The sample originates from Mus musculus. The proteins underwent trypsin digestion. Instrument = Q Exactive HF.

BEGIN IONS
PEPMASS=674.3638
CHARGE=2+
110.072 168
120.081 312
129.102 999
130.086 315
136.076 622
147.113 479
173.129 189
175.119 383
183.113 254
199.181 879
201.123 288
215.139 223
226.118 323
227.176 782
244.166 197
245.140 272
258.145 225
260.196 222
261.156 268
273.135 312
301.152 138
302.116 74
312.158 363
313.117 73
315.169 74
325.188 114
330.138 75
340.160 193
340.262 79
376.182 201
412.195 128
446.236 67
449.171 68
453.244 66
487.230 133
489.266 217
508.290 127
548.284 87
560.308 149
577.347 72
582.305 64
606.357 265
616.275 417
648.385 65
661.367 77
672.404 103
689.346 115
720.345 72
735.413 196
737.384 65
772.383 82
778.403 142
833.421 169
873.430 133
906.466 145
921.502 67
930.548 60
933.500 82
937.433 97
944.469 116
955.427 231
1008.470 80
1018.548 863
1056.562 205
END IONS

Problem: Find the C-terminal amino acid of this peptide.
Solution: Lysine, K.

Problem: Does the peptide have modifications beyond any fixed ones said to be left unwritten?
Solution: Yes, the peptide has oxidation on M6 and deamidation on N10.

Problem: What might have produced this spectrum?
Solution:
1. LLLATM(ox)EALN(deam)GGK (0.99)

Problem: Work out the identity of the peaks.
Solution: 147.11 = y1, 261.16 = y3, 376.18 = y4, 489.27 = y5, 560.31 = y6, 689.35 = y7, 937.43 = y9, 1008.47 = y10, 227.18 = b2, 340.26 = b3, 129.10 = y1-H2O, 130.09 = y1-NH3, 772.38 = y8-CH4SO, 873.43 = y9-CH4SO, 944.47 = y10-CH4SO, 199.18 = a2, 449.17 = ATM(ox)E internal

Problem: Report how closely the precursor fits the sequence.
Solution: The computed m/z is 674.3631; the error is therefore +1.1 ppm.

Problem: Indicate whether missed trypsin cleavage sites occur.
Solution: None present.